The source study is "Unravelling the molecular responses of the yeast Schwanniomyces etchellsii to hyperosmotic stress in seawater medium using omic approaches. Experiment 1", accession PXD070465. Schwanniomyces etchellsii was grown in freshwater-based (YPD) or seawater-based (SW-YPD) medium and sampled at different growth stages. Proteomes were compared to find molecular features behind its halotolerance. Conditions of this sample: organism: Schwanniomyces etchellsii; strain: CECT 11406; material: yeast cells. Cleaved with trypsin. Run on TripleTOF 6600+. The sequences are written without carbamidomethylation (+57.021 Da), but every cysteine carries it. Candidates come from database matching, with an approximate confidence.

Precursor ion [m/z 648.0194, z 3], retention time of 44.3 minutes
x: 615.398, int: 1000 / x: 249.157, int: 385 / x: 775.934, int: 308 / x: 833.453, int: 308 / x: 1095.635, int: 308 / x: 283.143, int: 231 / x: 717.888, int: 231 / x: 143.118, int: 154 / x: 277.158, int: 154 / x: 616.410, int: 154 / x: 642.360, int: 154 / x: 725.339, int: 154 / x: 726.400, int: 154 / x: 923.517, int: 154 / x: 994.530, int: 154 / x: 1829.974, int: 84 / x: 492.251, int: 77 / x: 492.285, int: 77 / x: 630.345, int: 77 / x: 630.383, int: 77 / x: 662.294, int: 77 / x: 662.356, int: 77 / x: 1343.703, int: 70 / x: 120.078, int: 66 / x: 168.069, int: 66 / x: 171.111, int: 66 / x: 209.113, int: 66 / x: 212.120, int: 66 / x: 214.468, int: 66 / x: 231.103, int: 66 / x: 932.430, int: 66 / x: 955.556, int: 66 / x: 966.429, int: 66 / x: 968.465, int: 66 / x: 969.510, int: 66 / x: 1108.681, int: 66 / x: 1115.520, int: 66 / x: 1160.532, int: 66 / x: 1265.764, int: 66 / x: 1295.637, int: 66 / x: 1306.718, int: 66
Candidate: IYDVWGLTANILHDLAK [0.90]
Calculated mass: 1941.0360 Da | Error: +0.2 ppm | Intensity explained: 34% | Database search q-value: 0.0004 | Observed mass: 1941.036 Da | Order not shown by the fragments: I1-Y2, W5-L7, T8-A9, N10-K17
Fragment ions:
249.16 a2
277.16 b2
717.89 y13-NH3++
726.40 y13++
775.93 y14++
833.45 y15++
923.52 y8
1095.64 y10